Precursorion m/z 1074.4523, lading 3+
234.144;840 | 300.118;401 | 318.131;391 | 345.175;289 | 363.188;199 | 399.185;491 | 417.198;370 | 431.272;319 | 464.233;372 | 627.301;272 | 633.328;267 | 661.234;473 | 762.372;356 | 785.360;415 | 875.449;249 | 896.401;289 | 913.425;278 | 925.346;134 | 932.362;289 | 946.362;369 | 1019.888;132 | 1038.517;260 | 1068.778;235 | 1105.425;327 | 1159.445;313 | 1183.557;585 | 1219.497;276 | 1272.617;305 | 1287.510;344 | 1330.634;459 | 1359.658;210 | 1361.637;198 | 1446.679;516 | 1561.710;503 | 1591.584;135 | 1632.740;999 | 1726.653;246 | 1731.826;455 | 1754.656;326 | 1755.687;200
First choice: NC[Carbamidomethyl]RDDYTSFQGSC[Carbamidomethyl]YHFGNVQGTYTESK (99%)
Modifications: carbamidomethylation on C2 and carbamidomethylation on C13; Calculated monoisotopic mass: 3220.3251 Da; Precursor mass error: +3.1 ppm; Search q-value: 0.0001; Species: Dreissena polymorpha; Stretches of unproven order: N1-D5, Y6-T7, S8-F9, G11-C13, G17-N18, G21-T22, S26-K27
What each peak is:
ion	m/z
y2	234.144
y3	363.188
y4	464.233
y5	627.301
y7	785.360
y8	913.425
y11	1183.557
y12	1330.634
b5	661.234
b7	925.346
b9	1159.445
b10	1287.510
b13	1591.584
b14	1754.656
b15++	946.362
b16++	1019.888
b18++	1105.425
y3-H2O	345.175
y8-NH3	896.401
a14	1726.653
prec-NH3+++	1068.778
internal TES-H2O	300.118
internal TES	318.131

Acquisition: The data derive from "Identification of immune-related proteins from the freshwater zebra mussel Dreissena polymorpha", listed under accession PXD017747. Origin (species): Dreissena polymorpha. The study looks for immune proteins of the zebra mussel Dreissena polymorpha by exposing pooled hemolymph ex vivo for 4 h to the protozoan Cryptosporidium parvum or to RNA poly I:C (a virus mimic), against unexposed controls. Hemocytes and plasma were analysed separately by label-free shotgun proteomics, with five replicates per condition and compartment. Protease: trypsin. The measurements were made on Q Exactive HF.